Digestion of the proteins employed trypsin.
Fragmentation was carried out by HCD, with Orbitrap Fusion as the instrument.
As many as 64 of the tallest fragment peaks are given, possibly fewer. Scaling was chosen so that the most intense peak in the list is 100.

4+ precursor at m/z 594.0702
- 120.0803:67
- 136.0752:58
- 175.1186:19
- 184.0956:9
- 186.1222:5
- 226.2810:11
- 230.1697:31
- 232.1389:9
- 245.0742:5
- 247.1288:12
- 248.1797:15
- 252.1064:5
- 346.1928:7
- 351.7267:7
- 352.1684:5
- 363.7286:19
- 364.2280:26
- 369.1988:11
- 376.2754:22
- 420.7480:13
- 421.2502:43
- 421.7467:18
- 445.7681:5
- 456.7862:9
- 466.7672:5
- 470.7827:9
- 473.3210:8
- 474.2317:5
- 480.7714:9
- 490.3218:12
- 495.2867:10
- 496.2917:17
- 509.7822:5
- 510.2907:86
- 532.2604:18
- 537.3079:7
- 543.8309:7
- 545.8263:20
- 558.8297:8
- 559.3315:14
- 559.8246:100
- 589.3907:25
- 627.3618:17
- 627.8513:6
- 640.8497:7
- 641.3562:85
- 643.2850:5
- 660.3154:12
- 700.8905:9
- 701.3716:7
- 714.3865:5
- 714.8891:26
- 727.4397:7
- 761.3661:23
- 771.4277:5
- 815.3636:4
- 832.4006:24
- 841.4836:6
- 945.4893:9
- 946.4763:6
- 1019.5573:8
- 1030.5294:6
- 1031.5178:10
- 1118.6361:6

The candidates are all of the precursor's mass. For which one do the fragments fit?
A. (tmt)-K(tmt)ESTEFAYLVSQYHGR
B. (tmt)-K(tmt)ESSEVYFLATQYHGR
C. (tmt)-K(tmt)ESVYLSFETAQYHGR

Choose B, (tmt)-K(tmt)ESSEVYFLATQYHGR. Matched b and y ions by option: 5 for A, 15 for B and 7 for C.

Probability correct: 0.99
Annotated peaks:
120.0803  imm F
136.0752  imm Y
175.1186  y1
230.1697  intact tag
232.1389  y2
352.1684  y3-NH3
369.1988  y3
445.7681  b4 2+
510.2907  b5 2+
532.2604  y4
559.8246  b6 2+
641.3562  b7 2+
643.2850  y5-NH3
660.3154  y5
714.8891  b8 2+
761.3661  y6
771.4277  b9 2+
832.4006  y7
945.4893  y8
1118.6361  b6